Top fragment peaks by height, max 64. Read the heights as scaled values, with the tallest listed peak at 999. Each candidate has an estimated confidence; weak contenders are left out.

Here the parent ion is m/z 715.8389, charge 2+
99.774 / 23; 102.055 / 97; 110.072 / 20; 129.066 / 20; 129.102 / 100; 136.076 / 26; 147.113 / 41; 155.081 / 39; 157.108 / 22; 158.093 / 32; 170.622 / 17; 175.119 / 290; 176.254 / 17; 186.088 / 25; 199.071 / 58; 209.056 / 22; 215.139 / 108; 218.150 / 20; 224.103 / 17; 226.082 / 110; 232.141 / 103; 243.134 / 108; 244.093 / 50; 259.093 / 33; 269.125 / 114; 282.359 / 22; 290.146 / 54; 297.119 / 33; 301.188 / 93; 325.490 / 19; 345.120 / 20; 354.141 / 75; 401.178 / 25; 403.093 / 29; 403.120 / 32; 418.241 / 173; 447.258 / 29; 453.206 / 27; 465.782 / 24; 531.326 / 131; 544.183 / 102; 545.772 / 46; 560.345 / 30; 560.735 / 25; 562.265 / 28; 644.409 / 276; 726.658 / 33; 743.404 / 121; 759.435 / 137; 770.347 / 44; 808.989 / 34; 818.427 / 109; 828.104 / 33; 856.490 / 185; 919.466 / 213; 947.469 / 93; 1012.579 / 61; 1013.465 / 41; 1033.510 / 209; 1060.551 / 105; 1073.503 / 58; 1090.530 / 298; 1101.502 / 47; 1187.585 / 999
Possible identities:
#1 ENPGNC[Carbamidomethyl]DLIKDR, probability 99%
Modified residues: carbamidomethylation on C6
Elemental formula: C57H95N19O22S
Theoretical neutral mass: 1429.6620 Da
Mass error: +0.9 ppm
Intensity explained: 62%
Backbone bonds with an ion: 10 of 11
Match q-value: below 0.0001
Source protein: Glycos_transf_1 domain-containing protein (A0A5K4F0U1)
Protein positions: 293-304
Protein's organism: Schistosoma mansoni
Neutral mass: 1429.663 Da
Matched peaks: y1 at 175.12, y2 at 290.15, y3 at 418.24, y4 at 531.33, y5 at 644.41, y6 at 759.44, y7 at 919.47, y8 at 1033.51, y9 at 1090.53, y9++ at 545.77, y10 at 1187.59, b2 at 244.09, y1-H2O at 157.11, y1-NH3 at 158.09, y9-NH3 at 1073.50, b2-H2O at 226.08, b10-H2O++ at 562.27, a1 at 102.06, internal-PG at 155.08, internal-NPG at 269.13, internal-PGNC[Carbamidomethyl]D at 544.18

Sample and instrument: The sample under study is from Schistosoma mansoni. The digesting enzyme was trypsin.